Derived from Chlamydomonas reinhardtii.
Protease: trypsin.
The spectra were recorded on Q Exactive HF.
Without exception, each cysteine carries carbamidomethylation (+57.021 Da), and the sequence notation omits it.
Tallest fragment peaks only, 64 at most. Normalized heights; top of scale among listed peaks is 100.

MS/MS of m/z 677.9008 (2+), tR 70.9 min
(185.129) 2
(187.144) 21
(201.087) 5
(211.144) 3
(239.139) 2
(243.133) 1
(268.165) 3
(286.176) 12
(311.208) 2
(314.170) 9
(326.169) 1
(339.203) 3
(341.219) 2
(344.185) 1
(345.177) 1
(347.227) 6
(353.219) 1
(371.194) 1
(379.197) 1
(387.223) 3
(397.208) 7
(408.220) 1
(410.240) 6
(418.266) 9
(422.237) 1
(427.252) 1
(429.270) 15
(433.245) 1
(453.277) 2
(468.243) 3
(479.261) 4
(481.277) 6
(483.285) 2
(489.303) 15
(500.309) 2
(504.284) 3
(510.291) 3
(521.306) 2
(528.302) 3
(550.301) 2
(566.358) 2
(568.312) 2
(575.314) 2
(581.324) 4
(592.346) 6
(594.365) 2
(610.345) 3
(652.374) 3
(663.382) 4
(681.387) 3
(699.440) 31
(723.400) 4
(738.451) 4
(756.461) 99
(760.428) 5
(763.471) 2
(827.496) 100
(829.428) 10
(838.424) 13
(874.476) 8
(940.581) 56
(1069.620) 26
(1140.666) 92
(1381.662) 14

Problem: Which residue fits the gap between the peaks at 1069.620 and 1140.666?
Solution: The difference is 71.046, which corresponds to alanine (A), residue mass 71.037.

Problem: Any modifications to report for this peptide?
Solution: Nope.

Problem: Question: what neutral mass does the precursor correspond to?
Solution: 1353.787 Da. Working: subtract the proton mass 1.00728 from the m/z, then multiply by 2.

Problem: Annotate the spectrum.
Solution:
m/z 347.227: y3
m/z 418.266: y4
m/z 489.303: y5
m/z 699.440: y7
m/z 756.461: y8
m/z 827.496: y9
m/z 940.581: y10
m/z 1069.620: y11
m/z 1140.666: y12
m/z 286.176: b3
m/z 528.302: b5
m/z 341.219: y7-H2O 2+
m/z 738.451: y8-H2O
m/z 268.165: b3-H2O
m/z 397.208: b4-H2O
m/z 510.291: b5-H2O
m/z 581.324: b6-H2O
m/z 187.144: a2
m/z 500.309: a5
m/z 185.129: internal-LA
m/z 201.087: internal-AE
m/z 211.144: internal-PL
m/z 243.133: internal-EL
m/z 314.170: internal-LAE
m/z 339.203: internal-LAGP
m/z 353.219: internal-PLAA
m/z 371.194: internal-ELAG
m/z 427.252: internal-LAEL

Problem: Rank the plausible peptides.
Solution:
1) TLAELAGPLAASLK [0.99]

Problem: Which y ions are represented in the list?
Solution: y3, y4, y5, y7, y8, y9, y10, y11 and y12.

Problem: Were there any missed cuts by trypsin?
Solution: None were missed.

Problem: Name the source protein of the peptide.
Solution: Uncharacterized protein (CHLRE_09g415550v5, A8J4Z4), residues 117 to 130.